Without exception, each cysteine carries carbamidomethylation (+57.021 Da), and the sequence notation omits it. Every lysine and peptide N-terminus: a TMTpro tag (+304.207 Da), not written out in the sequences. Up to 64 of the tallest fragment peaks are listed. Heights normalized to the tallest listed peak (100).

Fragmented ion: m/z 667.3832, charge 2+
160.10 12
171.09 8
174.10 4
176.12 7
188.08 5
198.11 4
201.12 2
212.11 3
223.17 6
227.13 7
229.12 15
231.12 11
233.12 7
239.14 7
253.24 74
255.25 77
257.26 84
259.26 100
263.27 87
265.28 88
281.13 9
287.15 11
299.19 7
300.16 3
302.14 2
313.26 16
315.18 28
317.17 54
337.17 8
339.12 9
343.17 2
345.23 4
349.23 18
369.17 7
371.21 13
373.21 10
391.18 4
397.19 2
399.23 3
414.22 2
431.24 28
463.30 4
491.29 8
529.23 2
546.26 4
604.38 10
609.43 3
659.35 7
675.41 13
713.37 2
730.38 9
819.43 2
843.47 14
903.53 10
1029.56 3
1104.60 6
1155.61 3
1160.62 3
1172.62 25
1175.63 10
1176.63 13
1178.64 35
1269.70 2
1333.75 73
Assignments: 431.24 = y4 | 546.26 = y5 +D | 659.35 = y6 +I | 730.38 = y7 +A | 843.47 = y8 +L | 491.29 = b1 +W | 604.38 = b2 +L | 675.41 = b3 +A | 903.53 = b5 +ID | 343.17 = y3-17 | 529.23 = y5-17 | 463.30 = a1 | 1333.75 = p
Rank 1: WLAIDANAR - 90%
Molecular formula: C54[13C]7H97N15[15N]2O16
Monoisotopic mass: 1332.7475 Da
Precursor error: +3.3 ppm
Neutral mass: 1332.752 Da
Residues whose order the peaks leave open: A6-R9

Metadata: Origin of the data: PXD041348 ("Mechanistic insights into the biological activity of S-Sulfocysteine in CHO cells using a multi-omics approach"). Taxon: Cricetulus griseus. Conditions of this sample: run type: fraction series; strain: CHO-K1 GS; material: cells; extract: tryptic peptides, high pH reversed-phase fraction; fraction: fraction 4. Digestion of the proteins employed trypsin. Tandem mass spectra were obtained on timsTOF Pro.